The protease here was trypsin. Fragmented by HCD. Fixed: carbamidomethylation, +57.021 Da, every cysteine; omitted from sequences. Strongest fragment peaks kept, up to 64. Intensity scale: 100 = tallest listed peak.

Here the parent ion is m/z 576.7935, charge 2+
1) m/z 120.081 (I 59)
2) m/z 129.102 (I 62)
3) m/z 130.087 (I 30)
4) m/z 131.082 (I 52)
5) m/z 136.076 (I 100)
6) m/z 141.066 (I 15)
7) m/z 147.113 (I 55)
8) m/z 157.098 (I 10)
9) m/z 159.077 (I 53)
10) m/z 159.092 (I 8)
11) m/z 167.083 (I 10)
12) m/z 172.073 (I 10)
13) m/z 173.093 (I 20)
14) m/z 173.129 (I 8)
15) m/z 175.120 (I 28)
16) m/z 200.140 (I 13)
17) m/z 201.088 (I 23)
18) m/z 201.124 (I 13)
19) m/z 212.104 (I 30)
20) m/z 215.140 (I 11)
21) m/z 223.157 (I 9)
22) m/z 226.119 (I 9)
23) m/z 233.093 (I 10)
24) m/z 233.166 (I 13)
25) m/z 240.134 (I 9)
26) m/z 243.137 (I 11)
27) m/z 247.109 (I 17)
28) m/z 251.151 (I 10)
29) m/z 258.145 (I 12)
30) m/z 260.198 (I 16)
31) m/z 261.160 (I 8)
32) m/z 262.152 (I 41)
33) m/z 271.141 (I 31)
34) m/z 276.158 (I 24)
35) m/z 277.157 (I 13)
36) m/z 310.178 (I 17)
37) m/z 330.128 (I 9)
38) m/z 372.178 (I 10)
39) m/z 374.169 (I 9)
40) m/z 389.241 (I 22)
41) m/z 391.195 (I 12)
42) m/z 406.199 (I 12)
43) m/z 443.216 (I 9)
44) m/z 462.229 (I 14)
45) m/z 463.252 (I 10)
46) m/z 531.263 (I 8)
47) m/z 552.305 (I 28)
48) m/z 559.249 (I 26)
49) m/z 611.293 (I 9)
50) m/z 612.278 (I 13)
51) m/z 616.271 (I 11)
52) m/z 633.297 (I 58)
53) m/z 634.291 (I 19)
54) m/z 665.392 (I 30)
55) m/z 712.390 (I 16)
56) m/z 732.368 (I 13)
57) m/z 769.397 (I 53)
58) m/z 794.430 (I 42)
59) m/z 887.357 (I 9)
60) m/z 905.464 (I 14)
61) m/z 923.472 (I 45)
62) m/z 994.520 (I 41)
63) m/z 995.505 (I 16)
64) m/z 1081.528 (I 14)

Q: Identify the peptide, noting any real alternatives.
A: ASAEELYIEK (0.99)

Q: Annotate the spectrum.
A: y1-H2O at 129.102, y1-NH3 at 130.087, a2 at 131.082, imm(Y) at 136.076, b2-H2O at 141.066, y1 at 147.113, b2 at 159.077, internal AE-CO at 173.093, internal AE at 201.088, b3-H2O at 212.104, internal EL-CO at 215.140, internal EL at 243.137, y2-H2O at 258.145, y2 at 276.158, internal LY at 277.157, internal AEE at 330.128, internal EEL at 372.178, y3 at 389.241, internal ELY at 406.199, internal AEEL at 443.216, y4 at 552.305, y5 at 665.392, y6 at 794.430, y7-H2O at 905.464, y7 at 923.472, y8 at 994.520, y9 at 1081.528

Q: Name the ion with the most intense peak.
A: Peak at m/z 136.076, assigned imm(Y): the immonium ion of tyrosine.

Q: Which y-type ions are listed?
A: y1, y2, y3, y4, y5, y6, y7, y8 and y9.